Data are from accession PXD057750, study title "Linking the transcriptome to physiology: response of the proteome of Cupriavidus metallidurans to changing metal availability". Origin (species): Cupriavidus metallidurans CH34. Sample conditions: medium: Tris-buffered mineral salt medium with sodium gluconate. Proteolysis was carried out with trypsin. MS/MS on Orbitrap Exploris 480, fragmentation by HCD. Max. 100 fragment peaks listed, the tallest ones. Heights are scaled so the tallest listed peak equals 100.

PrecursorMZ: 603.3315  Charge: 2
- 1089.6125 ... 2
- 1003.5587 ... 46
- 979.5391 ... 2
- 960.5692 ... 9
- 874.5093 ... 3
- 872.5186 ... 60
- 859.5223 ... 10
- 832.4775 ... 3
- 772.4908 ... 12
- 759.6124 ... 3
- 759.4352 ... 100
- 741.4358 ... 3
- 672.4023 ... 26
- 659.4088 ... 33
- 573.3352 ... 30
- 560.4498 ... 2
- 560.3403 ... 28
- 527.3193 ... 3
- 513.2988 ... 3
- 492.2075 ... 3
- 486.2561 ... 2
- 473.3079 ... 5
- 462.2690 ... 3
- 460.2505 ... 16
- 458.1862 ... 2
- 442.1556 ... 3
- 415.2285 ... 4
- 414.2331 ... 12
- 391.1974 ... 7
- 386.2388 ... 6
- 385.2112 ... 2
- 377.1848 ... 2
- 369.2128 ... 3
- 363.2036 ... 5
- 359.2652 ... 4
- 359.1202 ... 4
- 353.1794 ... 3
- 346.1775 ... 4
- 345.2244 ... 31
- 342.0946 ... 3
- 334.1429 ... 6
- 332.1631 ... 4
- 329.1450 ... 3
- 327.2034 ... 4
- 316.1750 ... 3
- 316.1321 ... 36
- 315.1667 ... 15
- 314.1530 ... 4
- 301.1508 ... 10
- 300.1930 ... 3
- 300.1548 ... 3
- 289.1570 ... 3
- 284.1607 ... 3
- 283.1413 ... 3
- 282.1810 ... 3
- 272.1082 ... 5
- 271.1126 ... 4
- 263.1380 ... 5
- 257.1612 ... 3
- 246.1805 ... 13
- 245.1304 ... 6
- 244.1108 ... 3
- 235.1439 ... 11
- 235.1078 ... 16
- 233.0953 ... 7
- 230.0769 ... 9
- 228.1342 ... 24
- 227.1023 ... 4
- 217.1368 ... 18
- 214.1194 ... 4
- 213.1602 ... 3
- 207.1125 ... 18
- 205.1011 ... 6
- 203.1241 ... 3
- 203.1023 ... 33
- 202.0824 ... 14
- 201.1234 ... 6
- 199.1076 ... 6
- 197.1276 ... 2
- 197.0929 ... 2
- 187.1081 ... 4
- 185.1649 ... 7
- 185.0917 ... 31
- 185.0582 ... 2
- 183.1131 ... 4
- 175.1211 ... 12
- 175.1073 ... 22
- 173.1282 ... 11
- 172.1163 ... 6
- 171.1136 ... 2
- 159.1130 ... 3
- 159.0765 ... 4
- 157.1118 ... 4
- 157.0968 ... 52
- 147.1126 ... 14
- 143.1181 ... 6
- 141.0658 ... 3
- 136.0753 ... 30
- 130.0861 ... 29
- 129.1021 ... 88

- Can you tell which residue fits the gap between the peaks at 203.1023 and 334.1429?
  A residue mass of 131.0405, that of methionine (M), matches the observed gap of 131.0406.

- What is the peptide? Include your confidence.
  TTMLSVLDAVR - very high, 99%

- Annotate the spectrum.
  175.1073	a2
175.1211	y1
185.0917	b2-H2O
203.1023	b2
257.1612	y2-NH3
282.1810	internal LSV-H2O
300.1548	internal LDA
300.1930	internal LSV
314.1530	internal MLS-H2O
316.1321	b3-H2O
332.1631	internal MLS
334.1429	b3
345.2244	y3
346.1775	internal TML
460.2505	y4
573.3352	y5
672.4023	y6
759.4352	y7
872.5186	y8
1003.5587	y9